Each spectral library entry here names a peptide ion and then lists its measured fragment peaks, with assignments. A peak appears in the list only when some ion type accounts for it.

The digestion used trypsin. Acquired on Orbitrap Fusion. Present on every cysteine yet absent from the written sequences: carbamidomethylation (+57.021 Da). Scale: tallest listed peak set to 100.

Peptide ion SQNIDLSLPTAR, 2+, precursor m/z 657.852
101.071 11 immonium Q
175.118 30 y1
199.070 26 b2-NH3
200.138 32 int(NI-CO)
201.121 6 int(LS)
216.097 100 b2
228.133 6 int(NI)
313.112 12 b3-NH3
330.139 39 b3
444.254 47 y4
541.224 7 b5-NH3
557.338 11 y5
644.372 36 y6
757.452 43 y7
872.477 76 y8
1099.608 34 y10
Estimated confidence: 99%

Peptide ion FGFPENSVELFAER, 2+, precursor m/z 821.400
175.118 42 y1
199.107 40 int(PE-CO)
227.102 40 int(PE)
341.145 38 int(PEN)
635.351 45 y5
645.815 41 y11^2+
764.391 96 y6
863.467 44 y7
950.481 50 y8
1064.543 44 y9
1290.618 100 y11
Estimated confidence: 99%